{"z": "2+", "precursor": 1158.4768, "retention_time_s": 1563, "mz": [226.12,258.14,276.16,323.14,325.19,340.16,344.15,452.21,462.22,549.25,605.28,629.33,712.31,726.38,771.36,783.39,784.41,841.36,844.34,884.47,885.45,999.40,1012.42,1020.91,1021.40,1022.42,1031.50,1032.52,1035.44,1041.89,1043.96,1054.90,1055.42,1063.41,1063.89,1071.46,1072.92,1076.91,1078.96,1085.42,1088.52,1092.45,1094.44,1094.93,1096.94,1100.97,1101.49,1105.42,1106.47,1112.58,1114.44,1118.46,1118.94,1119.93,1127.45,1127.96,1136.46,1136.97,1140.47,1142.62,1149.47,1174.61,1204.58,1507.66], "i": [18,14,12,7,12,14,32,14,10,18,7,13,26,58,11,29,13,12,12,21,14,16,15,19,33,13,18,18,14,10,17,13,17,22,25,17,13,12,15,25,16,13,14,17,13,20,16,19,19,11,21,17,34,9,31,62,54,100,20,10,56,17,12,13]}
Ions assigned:
| m/z | ion |
|---|---|
| 276.16 | y(2) +EK |
| 462.22 | y(4) +GE |
| 549.25 | y(5) +S |
| 712.31 | y(6) +Y |
| 841.36 | y(7) +E |
| 1071.46 | y(9) +TE |
| 1507.66 | y(13) |
| 1100.97 | y(19)^2 |
| 344.15 | b(3) +DDI |
| 1020.91 | b(18)^2 |
| 1085.42 | b(19)^2 +E |
| 258.14 | y(2)-18 |
| 1092.45 | y(19)-17^2 |
| 1076.91 | b(19)-17^2 |
| 1149.47 | prec-18^2 |
| 340.16 | internal TTH |
Peptide matches:
1. DDIIENAPTTHTEEYSGEEK, carrying a calcium ion in place of two protons (+37.947 Da) at an undetermined site (90%)
Protein's organism: Homo sapiens
Measured neutral mass: 2314.939 Da

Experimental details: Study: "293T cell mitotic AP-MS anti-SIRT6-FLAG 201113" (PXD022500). Organism: Homo sapiens. Recorded for this sample: strain: HEK293T; material: cells; treatment: paclitaxel (mitotic arrest); time: mitosis; medium: DMEM with 10% fetal bovine serum; extract: anti-FLAG immunoprecipitation, in-gel digest. Protease: trypsin. Precursors were fragmented using HCD; instrument: Q Exactive HF.